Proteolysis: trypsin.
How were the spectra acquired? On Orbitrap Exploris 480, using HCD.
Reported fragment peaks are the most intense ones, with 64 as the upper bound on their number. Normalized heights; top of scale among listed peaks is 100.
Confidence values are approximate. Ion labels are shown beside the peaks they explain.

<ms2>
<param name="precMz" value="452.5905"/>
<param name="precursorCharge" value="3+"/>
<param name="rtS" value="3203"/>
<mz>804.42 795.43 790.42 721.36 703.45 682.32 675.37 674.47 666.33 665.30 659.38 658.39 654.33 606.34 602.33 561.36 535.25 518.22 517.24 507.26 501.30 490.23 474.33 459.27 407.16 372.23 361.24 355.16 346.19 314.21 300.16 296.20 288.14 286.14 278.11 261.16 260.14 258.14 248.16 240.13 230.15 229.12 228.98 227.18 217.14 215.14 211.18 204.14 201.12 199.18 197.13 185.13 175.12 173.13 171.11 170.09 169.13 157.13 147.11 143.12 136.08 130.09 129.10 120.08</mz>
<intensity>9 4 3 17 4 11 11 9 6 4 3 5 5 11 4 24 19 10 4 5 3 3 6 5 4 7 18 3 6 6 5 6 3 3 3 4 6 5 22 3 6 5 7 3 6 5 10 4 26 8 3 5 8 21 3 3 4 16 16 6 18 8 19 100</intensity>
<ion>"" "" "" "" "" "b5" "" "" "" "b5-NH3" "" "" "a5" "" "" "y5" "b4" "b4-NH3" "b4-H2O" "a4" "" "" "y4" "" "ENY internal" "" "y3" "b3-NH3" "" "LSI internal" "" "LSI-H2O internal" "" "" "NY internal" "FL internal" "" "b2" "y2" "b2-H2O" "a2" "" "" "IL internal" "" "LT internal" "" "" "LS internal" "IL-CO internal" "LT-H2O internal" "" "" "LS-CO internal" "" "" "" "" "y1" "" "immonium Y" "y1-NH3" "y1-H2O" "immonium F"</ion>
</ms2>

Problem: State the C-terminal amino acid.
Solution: Lysine (K).

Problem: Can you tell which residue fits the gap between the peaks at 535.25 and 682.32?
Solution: The spacing of 147.07 matches phenylalanine (F), whose residue mass is 147.07.

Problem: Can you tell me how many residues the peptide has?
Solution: Number of residues: 11.

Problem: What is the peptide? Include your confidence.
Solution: KENYFLSILTK [near certain]